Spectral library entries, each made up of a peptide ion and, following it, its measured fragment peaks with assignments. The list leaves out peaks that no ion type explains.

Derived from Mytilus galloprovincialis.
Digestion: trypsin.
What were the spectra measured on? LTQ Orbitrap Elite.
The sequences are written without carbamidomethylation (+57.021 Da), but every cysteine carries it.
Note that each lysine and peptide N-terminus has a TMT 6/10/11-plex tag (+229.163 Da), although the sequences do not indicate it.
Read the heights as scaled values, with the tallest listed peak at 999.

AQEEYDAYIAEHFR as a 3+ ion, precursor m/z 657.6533
102.054	90	immonium E
110.071	173	immonium H
112.087	46	immonium R-17
136.075	732	immonium Y
175.119	151	y1
230.170	251	intact tag
249.160	66	int YI-28
277.154	50	int YI
279.097	87	int YD
301.207	104	b1
305.160	59	y2-17
322.186	49	y2
338.146	96	int AEH
412.239	52	b2-17
429.266	218	b2
442.219	100	y3-17
459.245	138	y3
530.312	61	a3
558.308	441	b3
588.287	95	y4
659.320	577	y5
687.351	613	b4
772.409	443	y6
850.406	74	b5
935.470	230	y7
965.440	999	b6
1006.505	127	y8
1036.478	429	b7
1121.524	151	y9
1199.530	71	b8
Conf.: firm, 99%

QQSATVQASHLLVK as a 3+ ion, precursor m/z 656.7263
101.069	59	immonium Q
110.071	921	immonium H
197.103	57	int SH-28
200.104	26	int QA
223.155	94	int HL-28
225.098	93	int SH
228.135	41	int VQ
230.170	439	intact tag
251.150	97	int HL
296.135	62	int ASH
338.182	82	int SHL
358.229	100	b1
376.275	563	y1
451.266	30	int SHLL
475.343	578	y2
486.287	161	b2
545.324	45	a3
573.318	186	b3
588.427	999	y3
616.360	65	a4
644.356	402	b4
701.511	799	y4
717.409	91	a5
727.393	266	b5-18
745.403	863	b5
816.476	83	a6
826.461	124	b6-18
838.571	172	y5
844.471	539	b6
925.604	129	y6
972.529	497	b7
996.633	63	y7
1043.568	278	b8
1107.674	41	y8-17
1112.588	275	b9-18
1113.577	67	b9-17
1130.598	615	b9
Conf.: firm, 99%